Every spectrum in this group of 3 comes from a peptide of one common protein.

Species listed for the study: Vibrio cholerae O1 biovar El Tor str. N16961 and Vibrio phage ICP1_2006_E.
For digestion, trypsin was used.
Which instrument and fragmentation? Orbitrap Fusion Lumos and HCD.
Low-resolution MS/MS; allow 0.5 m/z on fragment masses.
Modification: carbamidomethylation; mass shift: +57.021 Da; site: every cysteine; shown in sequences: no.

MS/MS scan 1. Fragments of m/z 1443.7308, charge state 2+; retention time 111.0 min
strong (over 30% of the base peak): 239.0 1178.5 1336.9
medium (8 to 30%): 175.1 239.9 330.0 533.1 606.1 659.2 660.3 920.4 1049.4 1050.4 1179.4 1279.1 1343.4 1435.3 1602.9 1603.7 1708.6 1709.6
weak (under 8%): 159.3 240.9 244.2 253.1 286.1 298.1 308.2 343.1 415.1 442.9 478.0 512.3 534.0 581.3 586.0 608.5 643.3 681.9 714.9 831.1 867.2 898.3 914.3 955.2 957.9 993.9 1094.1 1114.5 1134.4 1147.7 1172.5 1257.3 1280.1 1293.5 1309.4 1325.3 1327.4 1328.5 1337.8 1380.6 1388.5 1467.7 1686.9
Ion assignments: y1 +R 175.1, y5 660.3, y7 +FI 920.4, y8 +E 1049.4, y9 +E 1178.5, y10 +D 1293.5, y13 +PLV 1602.9, y18 2+ 1114.5, y21 2+ +VTE 1279.1, y22 2+ +D 1336.9, b3 +VDD 330.0, b6 +VTE 659.2, y2-NH3 286.1, y5-NH3 643.3, b5-H2O 512.3, y9 isotope 1179.4, y13 isotope 1603.7
ID: VDDVTEIEQVRPLVDEEFINGWQR (prob. 0.99)

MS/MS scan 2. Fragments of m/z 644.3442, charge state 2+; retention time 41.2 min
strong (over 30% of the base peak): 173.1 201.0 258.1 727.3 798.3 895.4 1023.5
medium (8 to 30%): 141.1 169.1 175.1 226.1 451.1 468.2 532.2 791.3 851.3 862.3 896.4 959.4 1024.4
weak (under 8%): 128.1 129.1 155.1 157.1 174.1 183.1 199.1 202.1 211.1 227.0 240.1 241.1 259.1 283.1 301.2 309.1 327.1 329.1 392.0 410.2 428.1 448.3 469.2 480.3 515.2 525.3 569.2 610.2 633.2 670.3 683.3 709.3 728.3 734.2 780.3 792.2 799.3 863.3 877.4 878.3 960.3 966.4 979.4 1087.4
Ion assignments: y1 +R 175.1, y4 +PIM(ox) 532.2, y5 +T 633.2, y6 +T 734.2, y7 +G 791.3, y8 +A 862.3, y9 +P 959.4, y11 +GA 1087.4, b2 +TV 201.0, b3 +G 258.1, b4 +A 329.1, b11 966.4, y1-H2O 157.1, y4-NH3 515.2, b2-H2O 183.1, b3-H2O 240.1, a2 173.1, y7 isotope 792.2, y8 isotope 863.3, y9 isotope 960.3
ID: TVGAPAGTTPIM(ox)R (prob. 0.99)

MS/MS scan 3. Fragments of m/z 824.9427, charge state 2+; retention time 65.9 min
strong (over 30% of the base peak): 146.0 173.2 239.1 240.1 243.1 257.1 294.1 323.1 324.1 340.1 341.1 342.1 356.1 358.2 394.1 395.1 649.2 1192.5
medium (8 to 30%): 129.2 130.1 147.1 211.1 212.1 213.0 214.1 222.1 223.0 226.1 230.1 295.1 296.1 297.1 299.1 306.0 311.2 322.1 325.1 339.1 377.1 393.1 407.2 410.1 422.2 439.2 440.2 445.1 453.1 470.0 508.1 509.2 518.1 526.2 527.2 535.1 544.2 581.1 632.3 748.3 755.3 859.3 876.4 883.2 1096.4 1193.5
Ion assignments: y1 +K 147.1, y2 +F 294.1, y3 +L 407.2, y5 +NQ 649.2, y6 +V 748.3, y7 +Q 876.4, y10 +STQ 1192.5, b2 +QQ 257.1, b3 +T 358.2, b5 +VS 544.2, y1-NH3 130.1, y5-NH3 632.3, b2-H2O 239.1, b2-NH3 240.1, b3-H2O 340.1, b3-NH3 341.1, b4-H2O 439.2, b5-H2O 526.2, b5-NH3 527.2, b7-H2O 755.3, y10 isotope 1193.5
ID: QQTVSTQQVNQLFK (prob. 0.99)

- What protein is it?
  Uncharacterized protein ORF71 (ORF71, F1D193, Vibrio phage).

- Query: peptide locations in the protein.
  VDDVTEIEQVRPLVDEEFINGWQR (15-38), QQTVSTQQVNQLFK (39-52), TVGAPAGTTPIMR (106-118).

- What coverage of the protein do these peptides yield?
  Of the 120 residues in the protein, the peptides cover 51, or 42%.